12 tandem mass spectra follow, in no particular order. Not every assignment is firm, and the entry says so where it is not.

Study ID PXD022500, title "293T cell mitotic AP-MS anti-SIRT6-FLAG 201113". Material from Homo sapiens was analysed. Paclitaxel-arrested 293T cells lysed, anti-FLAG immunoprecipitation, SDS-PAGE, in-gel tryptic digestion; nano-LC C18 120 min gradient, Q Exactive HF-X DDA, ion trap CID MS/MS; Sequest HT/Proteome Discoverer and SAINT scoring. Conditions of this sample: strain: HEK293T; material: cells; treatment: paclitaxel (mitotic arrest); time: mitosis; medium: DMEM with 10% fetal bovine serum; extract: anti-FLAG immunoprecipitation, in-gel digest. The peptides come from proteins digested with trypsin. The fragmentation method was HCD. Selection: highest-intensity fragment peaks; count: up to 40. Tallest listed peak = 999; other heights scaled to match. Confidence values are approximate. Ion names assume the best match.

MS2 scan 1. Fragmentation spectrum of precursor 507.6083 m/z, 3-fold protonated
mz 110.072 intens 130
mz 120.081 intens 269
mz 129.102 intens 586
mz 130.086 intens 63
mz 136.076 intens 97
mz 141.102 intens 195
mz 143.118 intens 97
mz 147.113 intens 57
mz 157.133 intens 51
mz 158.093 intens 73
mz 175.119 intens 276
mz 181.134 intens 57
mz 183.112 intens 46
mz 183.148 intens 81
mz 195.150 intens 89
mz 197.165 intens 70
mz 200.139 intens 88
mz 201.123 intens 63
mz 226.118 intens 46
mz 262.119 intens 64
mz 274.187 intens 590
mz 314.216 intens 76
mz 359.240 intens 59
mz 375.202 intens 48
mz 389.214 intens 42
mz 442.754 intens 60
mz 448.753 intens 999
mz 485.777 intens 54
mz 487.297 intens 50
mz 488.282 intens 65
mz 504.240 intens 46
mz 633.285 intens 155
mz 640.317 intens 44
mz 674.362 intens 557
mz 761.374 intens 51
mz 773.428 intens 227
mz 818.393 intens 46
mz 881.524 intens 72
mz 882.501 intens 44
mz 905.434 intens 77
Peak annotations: 175.119 = y1 +R; 274.187 = y2 +V; 389.214 = y3 +D; 504.240 = y4 +D; 633.285 = y5 +E; 818.393 = y6 +K[+57.0215]; 905.434 = y7 +S; 640.317 = y10^2 +FNL; 158.093 = y1-NH3; 375.202 = int LFN; 120.081 = imm(F)
Top hit: KLFNLSK[+57.0215]EDDVR - 70%; or something unlisted - 30%

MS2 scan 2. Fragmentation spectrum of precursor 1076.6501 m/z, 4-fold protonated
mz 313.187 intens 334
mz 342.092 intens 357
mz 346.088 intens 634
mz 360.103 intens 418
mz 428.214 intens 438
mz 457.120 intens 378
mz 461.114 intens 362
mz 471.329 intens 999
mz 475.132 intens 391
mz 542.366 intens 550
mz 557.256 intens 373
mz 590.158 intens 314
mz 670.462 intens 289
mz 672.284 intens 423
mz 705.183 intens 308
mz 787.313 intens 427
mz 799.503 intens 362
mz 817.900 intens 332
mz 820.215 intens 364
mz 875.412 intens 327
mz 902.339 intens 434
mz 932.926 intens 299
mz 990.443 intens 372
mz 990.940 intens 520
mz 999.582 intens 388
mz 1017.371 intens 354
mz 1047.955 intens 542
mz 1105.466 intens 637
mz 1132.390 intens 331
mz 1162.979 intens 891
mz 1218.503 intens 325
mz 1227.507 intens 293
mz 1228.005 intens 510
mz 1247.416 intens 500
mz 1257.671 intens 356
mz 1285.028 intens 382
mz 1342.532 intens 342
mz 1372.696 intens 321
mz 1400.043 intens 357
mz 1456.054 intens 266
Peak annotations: 471.329 = y4; 542.366 = y5 +A; 670.462 = y6 +K; 799.503 = y7 +E; 999.582 = y9 +AE; 1257.671 = y11 +EE; 1372.696 = y12 +D; 817.900 = y14^2 +FD; 875.412 = y15^2 +D; 932.926 = y16^2 +D; 990.443 = y17^2 +D; 1047.955 = y18^2 +D; 1105.466 = y19^2 +D; 1162.979 = y20^2 +D; 1227.507 = y21^2 +E; 1342.532 = y23^2 +DD; 1400.043 = y24^2 +D; 313.187 = b3 +[+57.0215]-LAA; 428.214 = b4 +D; 557.256 = b5 +E; 672.284 = b6 +D; 787.313 = b7 +D; 902.339 = b8 +D; 1017.371 = b9 +D; 1132.390 = b10 +D; 1247.416 = b11 +D; 1218.503 = y21-H2O^2; 1456.054 = y25-NH3^2; 342.092 = int DED-H2O; 346.088 = int DDD; 360.103 = int DED; 461.114 = int DDDD; 475.132 = int DEDD; 990.940 = y17^2 iso1; 1228.005 = y21^2 iso1
Top hit: [+57.0215]-LAADEDDDDDDEEDDDEDDDDDDFDDEEAEEKAPVKK - 75%; or something unlisted - 25%

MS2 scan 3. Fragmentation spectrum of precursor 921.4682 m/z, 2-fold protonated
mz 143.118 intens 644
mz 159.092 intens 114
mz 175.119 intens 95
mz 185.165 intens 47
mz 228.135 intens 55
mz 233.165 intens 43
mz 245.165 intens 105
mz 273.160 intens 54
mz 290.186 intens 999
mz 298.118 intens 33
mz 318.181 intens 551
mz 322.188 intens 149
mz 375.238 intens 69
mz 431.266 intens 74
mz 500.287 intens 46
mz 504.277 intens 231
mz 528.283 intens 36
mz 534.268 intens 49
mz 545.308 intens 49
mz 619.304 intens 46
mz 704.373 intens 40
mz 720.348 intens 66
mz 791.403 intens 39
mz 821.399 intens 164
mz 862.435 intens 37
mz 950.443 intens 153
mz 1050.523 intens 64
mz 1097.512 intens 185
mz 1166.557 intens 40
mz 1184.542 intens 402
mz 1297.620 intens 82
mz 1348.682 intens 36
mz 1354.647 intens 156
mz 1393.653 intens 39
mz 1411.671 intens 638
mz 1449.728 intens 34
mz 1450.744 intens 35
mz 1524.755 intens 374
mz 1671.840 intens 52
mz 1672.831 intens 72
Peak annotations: 175.119 = y1 +R; 375.238 = y3 +SL; 504.277 = y4 +E; 619.304 = y5 +D; 720.348 = y6 +T; 821.399 = y7 +T; 950.443 = y8 +E; 1097.512 = y9 +F; 1184.542 = y10 +S; 1297.620 = y11 +L; 1354.647 = y12 +G; 1411.671 = y13 +G; 1524.755 = y14 +I; 318.181 = b2 +[+57.0215]-LF; 431.266 = b3 +I; 545.308 = b5 +GG; 1393.653 = y13-H2O; 143.118 = a1; 290.186 = a2; 228.135 = int IGG
Top hit: [+57.0215]-LFIGGLSFETTDESLR - 60%; or something unlisted - 40%

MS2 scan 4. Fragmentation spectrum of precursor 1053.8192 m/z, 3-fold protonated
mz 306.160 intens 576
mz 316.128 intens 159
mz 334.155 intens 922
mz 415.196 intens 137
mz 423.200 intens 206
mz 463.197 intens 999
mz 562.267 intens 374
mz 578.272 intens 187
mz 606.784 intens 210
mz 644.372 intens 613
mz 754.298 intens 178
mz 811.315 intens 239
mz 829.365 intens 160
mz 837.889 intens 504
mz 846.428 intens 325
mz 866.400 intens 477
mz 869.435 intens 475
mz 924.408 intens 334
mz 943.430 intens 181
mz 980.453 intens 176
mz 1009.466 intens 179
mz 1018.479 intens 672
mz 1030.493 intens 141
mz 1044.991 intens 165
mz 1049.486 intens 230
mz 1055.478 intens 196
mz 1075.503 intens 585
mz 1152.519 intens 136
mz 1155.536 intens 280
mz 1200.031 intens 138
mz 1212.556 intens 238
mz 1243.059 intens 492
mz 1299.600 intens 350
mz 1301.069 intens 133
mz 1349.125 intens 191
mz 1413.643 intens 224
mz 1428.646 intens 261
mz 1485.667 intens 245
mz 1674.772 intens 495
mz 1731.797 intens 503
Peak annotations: 644.372 = y5; 846.428 = y7 +SD; 1018.479 = y9 +GD; 1155.536 = y10 +H; 578.272 = y10^2; 1674.772 = y15; 837.889 = y15^2; 980.453 = y18^2 +GID; 1243.059 = y22^2; 1299.600 = y23^2 +I; 1349.125 = y24^2 +V; 1413.643 = y25^2 +E; 334.155 = b2 +FW; 463.197 = b3 +E; 562.267 = b4 +V; 1485.667 = b12; 306.160 = a2; 316.128 = int WE; 415.196 = int WEV
Top hit: FWEVISDEH[+57.0215]GIDPTGTYHGDSDLQLDR - 10%; or FWEVISDEHGIDPTGTYHGD[+57.0215]SDLQLDR - 10%; or something unlisted - 80%
Localization is not certain.

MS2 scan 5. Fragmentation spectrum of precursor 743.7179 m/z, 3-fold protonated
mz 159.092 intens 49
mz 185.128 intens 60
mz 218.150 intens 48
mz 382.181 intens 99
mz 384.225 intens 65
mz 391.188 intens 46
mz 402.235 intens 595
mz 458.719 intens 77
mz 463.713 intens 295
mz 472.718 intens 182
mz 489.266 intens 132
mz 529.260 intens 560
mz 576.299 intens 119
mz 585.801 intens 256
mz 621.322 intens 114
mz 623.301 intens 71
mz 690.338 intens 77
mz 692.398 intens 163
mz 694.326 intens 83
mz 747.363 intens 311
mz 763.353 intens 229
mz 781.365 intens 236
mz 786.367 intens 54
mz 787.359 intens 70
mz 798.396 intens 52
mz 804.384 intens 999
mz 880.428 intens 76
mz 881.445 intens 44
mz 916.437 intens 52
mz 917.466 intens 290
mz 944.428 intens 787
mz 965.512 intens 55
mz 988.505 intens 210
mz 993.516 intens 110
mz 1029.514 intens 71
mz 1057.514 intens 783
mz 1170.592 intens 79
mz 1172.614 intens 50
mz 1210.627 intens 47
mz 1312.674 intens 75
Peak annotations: 218.150 = y2 +AK; 402.235 = y4 +PS; 489.266 = y5 +S; 576.299 = y6 +S; 690.338 = y7 +N; 747.363 = y8 +G; 804.384 = y9 +G; 917.466 = y10 +L; 988.505 = y11 +A; 623.301 = b4; 781.365 = b6 +AS; 391.188 = b6^2; 944.428 = b7 +Y; 472.718 = b7^2; 1057.514 = b8 +L; 529.260 = b8^2; 1170.592 = b9 +L; 585.801 = b9^2; 621.322 = b10^2 +A; 1312.674 = b11 +A; 384.225 = y4-H2O; 786.367 = y9-H2O; 787.359 = y9-NH3; 763.353 = b6-H2O; 382.181 = b6-H2O^2; 880.428 = b7-CH4SO; 463.713 = b7-H2O^2; 993.516 = b8-CH4SO; 916.437 = a7; 1029.514 = a8; 185.128 = int LA
Top hit: [+57.0215]-M[+15.9949]RYVASYLLAALGGNSSPSAK - 70%; or something unlisted - 30%

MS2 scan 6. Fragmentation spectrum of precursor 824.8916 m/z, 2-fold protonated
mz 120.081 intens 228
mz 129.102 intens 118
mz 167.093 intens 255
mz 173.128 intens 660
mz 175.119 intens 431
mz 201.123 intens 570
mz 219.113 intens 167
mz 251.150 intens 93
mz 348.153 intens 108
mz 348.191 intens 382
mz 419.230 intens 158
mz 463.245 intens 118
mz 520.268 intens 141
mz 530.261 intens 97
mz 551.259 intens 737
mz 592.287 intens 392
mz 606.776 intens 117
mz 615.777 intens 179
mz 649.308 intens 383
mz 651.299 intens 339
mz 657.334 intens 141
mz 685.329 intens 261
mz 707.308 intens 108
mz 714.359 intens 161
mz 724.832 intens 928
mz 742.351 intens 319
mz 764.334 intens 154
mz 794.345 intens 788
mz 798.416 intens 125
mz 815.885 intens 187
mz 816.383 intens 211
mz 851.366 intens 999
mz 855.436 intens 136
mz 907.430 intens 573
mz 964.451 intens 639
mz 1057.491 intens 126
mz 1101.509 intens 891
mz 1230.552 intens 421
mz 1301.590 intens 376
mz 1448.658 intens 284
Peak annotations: 175.119 = y1 +R; 463.245 = y3 +C[+57.0215]K; 592.287 = y4 +E; 764.334 = y5 +D[+57.0215]; 851.366 = y6 +S; 964.451 = y7 +I; 1101.509 = y8 +H; 551.259 = y8^2; 1230.552 = y9 +E; 615.777 = y9^2; 1301.590 = y10 +A; 651.299 = y10^2; 1448.658 = y11 +F; 724.832 = y11^2; 201.123 = b2 +TV; 348.191 = b3 +F; 419.230 = b4 +A; 685.329 = b6 +EH; 798.416 = b7 +I; 1057.491 = b9 +SD[+57.0215]; 606.776 = y9-H2O^2; 530.261 = b5-H2O; 173.128 = a2; 657.334 = a6; 815.885 = precursor-H2O^2; 816.383 = precursor-NH3^2; 219.113 = int FA; 251.150 = int HI; 348.153 = int FAE; 120.081 = imm(F)
Top hit: TVFAEHISD[+57.0215]EC[+57.0215]KR - 25%; or TVFAEHISDEC[+57.0215]K[+57.0215]R - 25%; or TVFAEH[+57.0215]ISDEC[+57.0215]KR - 15%; or TVFAEHISDE[+57.0215]C[+57.0215]KR - 5%; or something unlisted - 30%
Localization is not certain.

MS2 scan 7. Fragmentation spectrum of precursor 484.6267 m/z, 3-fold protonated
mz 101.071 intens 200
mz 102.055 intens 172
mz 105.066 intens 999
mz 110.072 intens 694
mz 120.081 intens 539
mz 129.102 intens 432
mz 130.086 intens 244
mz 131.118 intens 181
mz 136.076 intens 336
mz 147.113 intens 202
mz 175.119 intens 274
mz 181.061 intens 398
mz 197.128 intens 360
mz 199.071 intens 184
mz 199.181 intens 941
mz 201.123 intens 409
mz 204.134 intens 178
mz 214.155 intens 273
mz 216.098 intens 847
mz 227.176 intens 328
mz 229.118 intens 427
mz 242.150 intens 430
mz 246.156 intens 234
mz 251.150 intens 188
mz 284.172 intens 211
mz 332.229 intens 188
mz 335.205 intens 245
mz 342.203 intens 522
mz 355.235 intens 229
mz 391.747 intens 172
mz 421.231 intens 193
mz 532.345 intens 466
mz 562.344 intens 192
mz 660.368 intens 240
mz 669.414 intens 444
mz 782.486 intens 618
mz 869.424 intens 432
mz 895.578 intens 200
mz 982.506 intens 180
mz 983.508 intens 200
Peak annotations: 147.113 = y1 +K; 332.229 = y2 +K[+57.0215]; 532.345 = y4 +SL; 335.205 = y5^2 +H; 782.486 = y6 +I; 391.747 = y6^2; 895.578 = y7 +I; 562.344 = y9^2 +DI; 216.098 = b2 +SQ; 129.102 = y1-H2O; 130.086 = y1-NH3; 199.071 = b2-NH3; 342.203 = int LDI; 101.071 = imm(Q); 110.072 = imm(H)
Top hit: SQLDIIIHSLK[+57.0215]K - 75%; or something unlisted - 25%

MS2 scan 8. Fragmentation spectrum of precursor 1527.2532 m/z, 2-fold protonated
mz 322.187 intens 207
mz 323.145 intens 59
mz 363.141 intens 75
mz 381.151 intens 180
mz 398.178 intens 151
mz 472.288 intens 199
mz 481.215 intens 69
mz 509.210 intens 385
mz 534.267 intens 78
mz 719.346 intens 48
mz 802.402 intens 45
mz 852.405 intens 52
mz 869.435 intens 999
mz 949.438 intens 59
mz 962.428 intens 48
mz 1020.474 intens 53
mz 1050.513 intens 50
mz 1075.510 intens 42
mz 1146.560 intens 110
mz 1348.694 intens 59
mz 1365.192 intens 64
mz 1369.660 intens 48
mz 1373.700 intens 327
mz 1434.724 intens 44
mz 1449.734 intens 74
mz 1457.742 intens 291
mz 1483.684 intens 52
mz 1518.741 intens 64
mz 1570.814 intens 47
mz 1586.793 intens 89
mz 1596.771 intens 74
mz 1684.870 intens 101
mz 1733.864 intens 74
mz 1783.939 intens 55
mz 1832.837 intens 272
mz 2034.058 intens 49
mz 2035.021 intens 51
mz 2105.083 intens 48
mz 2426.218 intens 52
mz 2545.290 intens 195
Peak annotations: 472.288 = y4; 802.402 = y7 +NTD; 962.428 = y8 +C[+57.0215]; 1075.510 = y9 +L; 1146.560 = y10 +A; 1457.742 = y13 +PTI; 1570.814 = y14 +L; 1684.870 = y15 +N; 1783.939 = y16 +V; 2034.058 = y18 +SY; 2105.083 = y19 +A; 2545.290 = y23; 381.151 = b3 +[+57.0215]-ADH; 509.210 = b4 +Q; 719.346 = b6 +PL; 949.438 = b8 +TE; 1020.474 = b9 +A; 1483.684 = b13; 1596.771 = b14 +L; 363.141 = b3-H2O; 481.215 = a4; 1518.741 = precursor-NH3^2
Top hit: [+57.0215]-ADHQPLTEASYVNLPTIALC[+57.0215]NTDSPLR - 40%; or ADH[+57.0215]QPLTEASYVNLPTIALC[+57.0215]NTDSPLR - 25%; or AD[+57.0215]HQPLTEASYVNLPTIALC[+57.0215]NTDSPLR - 10%; or something unlisted - 25%
Localization is not certain.

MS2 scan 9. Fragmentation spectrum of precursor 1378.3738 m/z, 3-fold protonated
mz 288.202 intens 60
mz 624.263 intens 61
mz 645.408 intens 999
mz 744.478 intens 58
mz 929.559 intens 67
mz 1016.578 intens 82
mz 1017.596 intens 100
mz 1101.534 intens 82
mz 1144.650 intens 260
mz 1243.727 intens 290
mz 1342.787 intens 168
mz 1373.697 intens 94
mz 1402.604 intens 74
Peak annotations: 288.202 = y2 +LR; 645.408 = y5 +PLF; 744.478 = y6 +V; 929.559 = y8 +NA; 1144.650 = y10 +QS; 1243.727 = y11 +V; 1342.787 = y12 +V; 624.263 = b6-H2O
Top hit: DDNPSLQFEAAWALTNIASGTSAQTQAVVQSNAVPLFLR as its M+2 isotope - 55%; or something unlisted - 45%

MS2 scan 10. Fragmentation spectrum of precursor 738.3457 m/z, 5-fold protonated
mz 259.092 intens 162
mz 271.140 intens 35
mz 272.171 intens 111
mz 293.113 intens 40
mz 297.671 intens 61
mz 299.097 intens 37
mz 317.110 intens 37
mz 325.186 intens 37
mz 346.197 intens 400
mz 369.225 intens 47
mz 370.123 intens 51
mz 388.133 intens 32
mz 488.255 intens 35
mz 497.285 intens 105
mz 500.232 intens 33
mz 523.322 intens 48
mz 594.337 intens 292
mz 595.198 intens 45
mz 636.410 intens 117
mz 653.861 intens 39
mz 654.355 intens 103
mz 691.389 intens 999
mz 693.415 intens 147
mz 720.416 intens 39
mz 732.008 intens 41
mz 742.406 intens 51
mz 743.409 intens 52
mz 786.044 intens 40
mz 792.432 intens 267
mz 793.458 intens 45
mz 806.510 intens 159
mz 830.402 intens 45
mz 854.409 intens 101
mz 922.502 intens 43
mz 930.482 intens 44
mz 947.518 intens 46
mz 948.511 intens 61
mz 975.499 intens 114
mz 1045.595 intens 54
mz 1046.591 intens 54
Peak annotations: 272.171 = y2 +PR; 497.285 = y4 +PQ; 594.337 = y5 +P; 297.671 = y5^2; 691.389 = y6 +P; 346.197 = y6^2; 792.432 = y7 +T; 523.322 = b5; 636.410 = b6 +I; 806.510 = b8 +GL; 259.092 = int EE; 293.113 = int EY; 317.110 = int GGDS; 325.186 = int NPL; 370.123 = int EEE-H2O; 388.133 = int EEE
Top hit: VVNPLIGLLGEYGGDSDYEEEEEEEQTPPPQPR as its M+2 isotope - 45%; or VVNPLIGLLGEYGGDSDYEEEEEEEQ[+0.9840]TPPPQPR as its M+1 isotope - 45%
The extra dalton could be deamidation or an isotope peak.
Organism: Homo sapiens

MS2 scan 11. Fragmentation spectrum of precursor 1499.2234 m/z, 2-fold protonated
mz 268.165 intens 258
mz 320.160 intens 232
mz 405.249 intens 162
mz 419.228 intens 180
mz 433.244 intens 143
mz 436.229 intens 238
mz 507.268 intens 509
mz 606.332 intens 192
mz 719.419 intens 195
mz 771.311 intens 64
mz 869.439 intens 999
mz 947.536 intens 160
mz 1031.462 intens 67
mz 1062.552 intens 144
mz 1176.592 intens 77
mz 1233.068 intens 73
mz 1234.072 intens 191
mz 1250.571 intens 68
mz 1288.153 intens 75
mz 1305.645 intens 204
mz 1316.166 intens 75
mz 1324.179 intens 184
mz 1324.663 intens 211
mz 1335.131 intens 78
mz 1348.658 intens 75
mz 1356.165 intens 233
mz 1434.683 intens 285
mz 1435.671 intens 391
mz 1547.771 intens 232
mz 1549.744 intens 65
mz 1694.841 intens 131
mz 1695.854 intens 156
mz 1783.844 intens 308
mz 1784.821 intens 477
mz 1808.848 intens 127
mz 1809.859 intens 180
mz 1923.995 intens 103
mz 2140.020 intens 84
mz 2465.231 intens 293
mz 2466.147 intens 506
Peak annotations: 436.229 = y4; 507.268 = y5 +A; 606.332 = y6 +V; 719.419 = y7 +L; 947.536 = y9 +EV; 1062.552 = y10 +D; 1176.592 = y11 +N; 1305.645 = y12 +E; 1434.683 = y13 +E; 1547.771 = y14 +I; 1694.841 = y15 +F; 1809.859 = y16 +N[+0.9840]; 2140.020 = y19 +GC[+57.0215]L; 2466.147 = y22 +PND; 433.244 = b4; 268.165 = b3-H2O; 405.249 = a4; 320.160 = int TAF; 419.228 = int TAFV; 1695.854 = y15 iso1
Top hit: ITAFVPNDGC[+57.0215]LN[+0.9840]FIEENDEVLVAGFGR - 98%
Modified residues: carbamidomethylation on C10 and deamidation on N12; Calculated monoisotopic mass: 2996.4226 Da; Error: +3.2 ppm; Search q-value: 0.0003; Organism: Homo sapiens

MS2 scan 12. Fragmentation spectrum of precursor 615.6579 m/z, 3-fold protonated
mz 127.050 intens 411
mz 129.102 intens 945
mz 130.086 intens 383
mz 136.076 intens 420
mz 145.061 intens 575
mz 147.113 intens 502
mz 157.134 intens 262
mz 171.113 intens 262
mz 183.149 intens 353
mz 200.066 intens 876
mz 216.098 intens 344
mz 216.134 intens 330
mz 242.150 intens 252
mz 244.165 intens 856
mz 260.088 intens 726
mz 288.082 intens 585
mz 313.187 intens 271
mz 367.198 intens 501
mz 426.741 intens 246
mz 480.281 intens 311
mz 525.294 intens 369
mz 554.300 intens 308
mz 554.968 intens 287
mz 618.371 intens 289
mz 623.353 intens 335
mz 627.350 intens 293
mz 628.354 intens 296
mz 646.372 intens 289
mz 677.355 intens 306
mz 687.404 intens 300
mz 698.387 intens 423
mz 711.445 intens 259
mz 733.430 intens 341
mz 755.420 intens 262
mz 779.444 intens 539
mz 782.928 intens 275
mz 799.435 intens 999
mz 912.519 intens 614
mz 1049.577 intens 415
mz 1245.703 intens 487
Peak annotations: 147.113 = y1 +K; 367.198 = y3 +GY; 480.281 = y4 +L; 627.350 = y5 +F; 698.387 = y6 +A; 799.435 = y7 +T; 912.519 = y8 +L; 1049.577 = y9 +H; 525.294 = y9^2; 1245.703 = y11 +PV; 623.353 = y11^2; 687.404 = y12^2 +K; 779.444 = y14^2 +PS; 288.082 = b2 +[+57.0215]-DD; 129.102 = y1-H2O; 130.086 = y1-NH3; 145.061 = a1; 260.088 = a2; 171.113 = int LG; 216.134 = int SK; 313.187 = int PSK; 646.372 = int PSKPVH; 136.076 = imm(Y)
Top hit: [+57.0215]-DDPSKPVHLTAFLGYK - 55%; or DD[+57.0215]PSKPVHLTAFLGYK - 10%; or D[+57.0215]DPSKPVHLTAFLGYK - 10%; or something unlisted - 25%
Localization is not certain.